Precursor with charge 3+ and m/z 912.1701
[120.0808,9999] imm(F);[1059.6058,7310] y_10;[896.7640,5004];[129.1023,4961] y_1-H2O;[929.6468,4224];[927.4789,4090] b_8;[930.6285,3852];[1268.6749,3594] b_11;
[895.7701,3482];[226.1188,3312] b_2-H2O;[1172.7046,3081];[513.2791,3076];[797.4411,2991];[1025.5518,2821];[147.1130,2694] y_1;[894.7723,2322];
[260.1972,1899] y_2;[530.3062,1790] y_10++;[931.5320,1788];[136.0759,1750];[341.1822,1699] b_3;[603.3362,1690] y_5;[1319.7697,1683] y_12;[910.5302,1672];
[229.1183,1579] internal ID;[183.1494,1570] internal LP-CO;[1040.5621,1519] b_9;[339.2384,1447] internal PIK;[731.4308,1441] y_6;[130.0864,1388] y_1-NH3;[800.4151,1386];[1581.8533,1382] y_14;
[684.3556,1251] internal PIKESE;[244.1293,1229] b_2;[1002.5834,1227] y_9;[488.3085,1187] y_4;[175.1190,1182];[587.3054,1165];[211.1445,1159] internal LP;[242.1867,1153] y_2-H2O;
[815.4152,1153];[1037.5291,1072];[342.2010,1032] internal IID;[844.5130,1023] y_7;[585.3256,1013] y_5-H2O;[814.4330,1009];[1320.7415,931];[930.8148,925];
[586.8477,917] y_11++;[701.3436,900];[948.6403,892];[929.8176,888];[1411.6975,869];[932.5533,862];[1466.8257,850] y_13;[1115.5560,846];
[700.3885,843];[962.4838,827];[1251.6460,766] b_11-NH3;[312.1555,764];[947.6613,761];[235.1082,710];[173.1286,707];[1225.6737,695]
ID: (carb)-SLPIKESEIIDFFLGASLKDEVLK [very strong]
Mods: carbamylation on the N-terminus
Matched intensity: 55%
Protein: Small ribosomal subunit protein uS5 (RPS2, P15880)

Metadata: Derived from Homo sapiens. Experimental condition: clinical group: histologically normal; time: adult; material: natural killer cells; extract: basic reversed-phase peptide fractionation; method: basic reversed-phase fractionation, LTQ Orbitrap Elite; fraction: 08. The technique used to fragment the peptides was HCD.